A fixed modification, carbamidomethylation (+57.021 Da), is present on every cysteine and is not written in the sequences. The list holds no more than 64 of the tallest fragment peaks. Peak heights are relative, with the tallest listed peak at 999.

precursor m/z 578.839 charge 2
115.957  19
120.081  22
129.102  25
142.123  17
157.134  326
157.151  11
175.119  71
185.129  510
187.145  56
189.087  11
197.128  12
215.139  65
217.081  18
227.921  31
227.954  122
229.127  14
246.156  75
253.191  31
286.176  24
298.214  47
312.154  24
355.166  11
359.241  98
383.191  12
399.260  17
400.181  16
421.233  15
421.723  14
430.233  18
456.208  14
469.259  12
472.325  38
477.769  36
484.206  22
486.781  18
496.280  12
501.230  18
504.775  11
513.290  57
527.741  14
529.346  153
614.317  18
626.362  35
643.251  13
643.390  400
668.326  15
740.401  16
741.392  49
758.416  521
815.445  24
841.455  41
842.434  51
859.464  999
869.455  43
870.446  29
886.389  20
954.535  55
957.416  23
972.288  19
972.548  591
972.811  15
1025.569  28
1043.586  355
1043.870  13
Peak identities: 175.12 = y(1) +R; 246.16 = y(2) +A; 359.24 = y(3) +I; 472.33 = y(4) +L; 529.35 = y(5) +G; 643.39 = y(6) +N; 758.42 = y(7) +D; 859.46 = y(8) +T; 430.23 = y(8)^2; 972.55 = y(9) +L; 486.78 = y(9)^2; 1043.59 = y(10) +A; 185.13 = b(2) +IA; 298.21 = b(3) +L; 399.26 = b(4) +T; 229.13 = y(2)-17; 626.36 = y(6)-17; 740.40 = y(7)-18; 741.39 = y(7)-17; 841.46 = y(8)-18; 842.43 = y(8)-17; 421.23 = y(8)-18^2; 421.72 = y(8)-17^2; 954.54 = y(9)-18; 477.77 = y(9)-18^2; 1025.57 = y(10)-18; 513.29 = y(10)-18^2; 496.28 = b(5)-18; 668.33 = b(7)-17; 157.13 = a(2); 187.15 = internal LT-28; 189.09 = internal TD-28; 197.13 = internal LT-18; 215.14 = internal LT; 217.08 = internal TD; 286.18 = internal ALT; 400.18 = internal DNGL
Candidate sequences:
1. IALTDNGLIAR 99%
PTMs: none | Monoisotopic mass: 1155.6612 Da | Bonds covered: 10 of 10 | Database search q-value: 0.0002 | Species: Heterocephalus glaber | Precursor neutral mass: 1155.663 Da | Residues whose order the peaks leave open: none

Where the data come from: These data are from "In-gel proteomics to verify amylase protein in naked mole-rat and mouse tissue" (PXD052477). Species in the dataset: Mus musculus and Heterocephalus glaber. The sample: extract: in-gel tryptic digest. enzyme=trypsin. Run on Orbitrap Exploris 480, fragmented with HCD.